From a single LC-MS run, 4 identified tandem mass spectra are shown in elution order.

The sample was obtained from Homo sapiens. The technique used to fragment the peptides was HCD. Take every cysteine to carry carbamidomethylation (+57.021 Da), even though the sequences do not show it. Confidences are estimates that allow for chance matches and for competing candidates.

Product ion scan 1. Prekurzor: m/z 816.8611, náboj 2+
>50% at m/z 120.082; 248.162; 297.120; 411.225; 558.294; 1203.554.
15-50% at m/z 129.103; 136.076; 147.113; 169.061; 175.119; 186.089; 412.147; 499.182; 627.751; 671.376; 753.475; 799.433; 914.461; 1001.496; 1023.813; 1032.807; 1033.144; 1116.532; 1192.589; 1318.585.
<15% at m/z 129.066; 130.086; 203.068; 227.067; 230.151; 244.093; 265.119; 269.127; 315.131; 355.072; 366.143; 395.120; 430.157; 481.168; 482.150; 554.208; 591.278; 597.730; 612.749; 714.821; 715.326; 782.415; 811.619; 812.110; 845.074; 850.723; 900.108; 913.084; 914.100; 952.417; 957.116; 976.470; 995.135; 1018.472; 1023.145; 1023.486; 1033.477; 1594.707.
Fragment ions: y1 at 147.113, y2 at 248.162, y3 at 411.225, y4 at 558.294, y5 at 671.376, y6 at 799.433, y7 at 914.461, y8 at 1001.496, y9 at 1116.532, y10 at 1203.554, y11 at 1318.585, b3 at 315.131, b4 at 430.157, y1-18 at 129.103, y1-17 at 130.086, y2-18 at 230.151, y6-17 at 782.415, y12-18^2 at 714.821, b2-18 at 169.061, b3-18 at 297.120, b4-18 at 412.147, b5-18 at 499.182, int. GQ at 186.089, int. DS at 203.068, int. QD at 244.093, int. YT at 265.119, immonium F at 120.082, immonium Y at 136.076, y12-18^2+i at 715.326
Peptide call: EGQDSDSDQLFYTK - 99%

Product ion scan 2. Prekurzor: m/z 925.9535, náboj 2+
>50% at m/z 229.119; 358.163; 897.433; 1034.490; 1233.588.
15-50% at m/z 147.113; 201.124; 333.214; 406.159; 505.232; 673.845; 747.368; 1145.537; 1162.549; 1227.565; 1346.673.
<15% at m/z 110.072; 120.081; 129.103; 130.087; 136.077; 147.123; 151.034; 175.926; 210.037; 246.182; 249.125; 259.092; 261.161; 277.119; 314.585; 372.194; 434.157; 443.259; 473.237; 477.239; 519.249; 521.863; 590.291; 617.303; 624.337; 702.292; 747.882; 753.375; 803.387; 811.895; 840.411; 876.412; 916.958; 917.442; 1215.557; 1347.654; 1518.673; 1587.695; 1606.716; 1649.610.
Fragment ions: y1 at 147.113, y2 at 246.182, y3 at 333.214, y5 at 624.337, y6 at 753.375, y7 at 840.411, y8 at 897.433, y9 at 1034.490, y10 at 1162.549, y11 at 1233.588, y11^2 at 617.303, y12 at 1346.673, y12^2 at 673.845, y13^2 at 747.368, y14^2 at 811.895, y15^2 at 876.412, b2 at 229.119, b3 at 358.163, b4 at 505.232, b11 at 1227.565, b13 at 1518.673, y1-18 at 129.103, y1-17 at 130.087, y4-18 at 443.259, y10-17 at 1145.537, y14-17^2 at 803.387, b14-18 at 1587.695, a2 at 201.124, a4 at 477.239, precursor-17^2 at 917.442, int. EF-28 at 249.125, int. EE at 259.092, int. FL at 261.161, int. EF at 277.119, int. EEF at 406.159, int. EEFL at 519.249, immonium H at 110.072, immonium F at 120.081, immonium Y at 136.077
Peptide call: VEEFLAQHGSEYQSVK - 99%

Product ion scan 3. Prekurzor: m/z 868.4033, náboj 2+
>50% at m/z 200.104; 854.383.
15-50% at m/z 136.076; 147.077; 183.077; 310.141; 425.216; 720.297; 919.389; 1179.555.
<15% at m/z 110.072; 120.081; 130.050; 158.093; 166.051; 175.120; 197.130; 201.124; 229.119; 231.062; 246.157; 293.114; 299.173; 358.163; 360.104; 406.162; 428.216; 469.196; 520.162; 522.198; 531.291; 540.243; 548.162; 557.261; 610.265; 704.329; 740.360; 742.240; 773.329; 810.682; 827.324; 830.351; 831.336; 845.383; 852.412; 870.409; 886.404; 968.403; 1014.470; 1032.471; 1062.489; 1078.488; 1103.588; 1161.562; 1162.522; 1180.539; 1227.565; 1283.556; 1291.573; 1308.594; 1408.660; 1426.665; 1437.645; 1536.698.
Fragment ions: y1 at 147.077, y2 at 310.141, y6 at 720.297, y8 at 919.389, y9 at 1032.471, y10 at 1179.555, y11 at 1308.594, y12 at 1437.645, y13 at 1536.698, b2 at 200.104, b3 at 299.173, b4 at 428.216, b5 at 557.261, b6 at 704.329, b13 at 1426.665, y1-17 at 130.050, y2-17 at 293.114, y7-18 at 830.351, y7-17 at 831.336, y9-18 at 1014.470, y10-17 at 1162.522, y11-17 at 1291.573, b2-17 at 183.077, b13-18 at 1408.660, int. VE-28 at 201.124, int. VE at 229.119, int. VEE at 358.163, int. EEF at 406.162, immonium H at 110.072, immonium F at 120.081, immonium Y at 136.076
Peptide call: AQVEEFLAQHGSEYQ - 99%

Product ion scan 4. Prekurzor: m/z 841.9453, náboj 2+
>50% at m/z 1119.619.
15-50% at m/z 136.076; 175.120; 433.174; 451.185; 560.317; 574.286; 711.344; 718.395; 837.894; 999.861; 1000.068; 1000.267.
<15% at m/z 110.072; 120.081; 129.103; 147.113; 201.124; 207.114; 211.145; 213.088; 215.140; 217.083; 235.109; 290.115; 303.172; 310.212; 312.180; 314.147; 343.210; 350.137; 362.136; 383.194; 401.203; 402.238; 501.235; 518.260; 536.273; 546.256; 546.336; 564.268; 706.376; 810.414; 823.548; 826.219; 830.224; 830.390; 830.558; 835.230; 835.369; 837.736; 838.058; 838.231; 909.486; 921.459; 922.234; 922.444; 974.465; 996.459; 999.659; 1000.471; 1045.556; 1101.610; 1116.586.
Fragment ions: y1 at 147.113, y4 at 402.238, y6 at 574.286, y7 at 711.344, y8 at 810.414, y9 at 909.486, y11 at 1119.619, y11^2 at 560.317, b2 at 235.109, b3 at 350.137, b4 at 451.185, b5 at 564.268, y1-18 at 129.103, y11-18 at 1101.610, b4-18 at 433.174, b5-18 at 546.256, a2 at 207.114, a5 at 536.273, int. LP at 211.145, int. TL at 215.140, int. DT at 217.083, int. PIV at 310.212, immonium H at 110.072, immonium Y at 136.076
Peptide call: AYDTLPIVVHGN[Deamidated]GPTK - 99%